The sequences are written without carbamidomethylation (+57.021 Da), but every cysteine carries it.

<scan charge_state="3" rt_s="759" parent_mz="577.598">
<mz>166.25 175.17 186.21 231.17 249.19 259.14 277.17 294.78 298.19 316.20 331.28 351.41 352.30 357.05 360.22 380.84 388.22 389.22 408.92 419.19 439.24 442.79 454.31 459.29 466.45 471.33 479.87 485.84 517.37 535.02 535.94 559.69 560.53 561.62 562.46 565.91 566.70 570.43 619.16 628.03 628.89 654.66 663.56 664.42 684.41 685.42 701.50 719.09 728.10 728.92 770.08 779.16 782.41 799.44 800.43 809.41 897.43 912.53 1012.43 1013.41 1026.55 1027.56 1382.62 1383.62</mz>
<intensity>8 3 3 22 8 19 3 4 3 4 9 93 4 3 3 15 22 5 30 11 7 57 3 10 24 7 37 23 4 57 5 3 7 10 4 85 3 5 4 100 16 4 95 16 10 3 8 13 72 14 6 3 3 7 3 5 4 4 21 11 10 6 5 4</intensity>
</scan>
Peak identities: 175.17 y1, 331.28 y2, 166.25 y2 2+, 517.37 y4, 294.78 y5 2+, 701.50 y6, 351.41 y6 2+, 408.92 y7 2+, 466.45 y8 2+, 535.02 y9 2+, 357.05 y9 3+, 380.84 y10 3+, 628.03 y11 2+, 419.19 y11 3+, 663.56 y12 2+, 442.79 y12 3+, 728.10 y13 2+, 485.84 y13 3+, 277.17 b2, 779.16 b14 2+, 684.41 y6-NH3, 799.44 y7-NH3, 719.09 y13-H2O 2+, 388.22 b3-H2O, 459.29 b4-H2O, 782.41 b7-H2O, 897.43 b8-H2O, 1012.43 b9-H2O, 1382.62 b13-H2O, 249.19 a2, 259.14 b2-H2O or y4 2+, 561.62 y10-H2O 2+ or y10-NH3 2+, 389.22 b3-H2O 13C, 685.42 y6-NH3 13C, 1013.41 b9-H2O 13C, 1383.62 b13-H2O 13C
Call: EFEADAHDDIAGERR, very strong
Elemental formula: C71H107N23O28 | Calculated mass: 1729.7656 Da | Matched intensity: 73% | Backbone bonds with an ion: 12 of 14 | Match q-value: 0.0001 | Species: Trypanosoma brucei | Neutral mass: 1729.772 Da | Order not fixed by the main ion series: E1-F2, G12-E13

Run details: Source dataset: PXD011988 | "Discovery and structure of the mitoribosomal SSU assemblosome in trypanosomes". The specimen is from Trypanosoma brucei brucei TREU927. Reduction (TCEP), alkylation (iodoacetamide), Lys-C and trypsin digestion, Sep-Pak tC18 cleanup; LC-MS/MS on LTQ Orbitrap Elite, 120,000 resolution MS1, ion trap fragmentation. Sample details: strain: TREU927; material: affinity-purified mitoribosomal small subunit assembly intermediate. Protein digestion was performed with trypsin. Spectra from LTQ Orbitrap Elite. The fragment scans are low resolution (about ±0.5 m/z).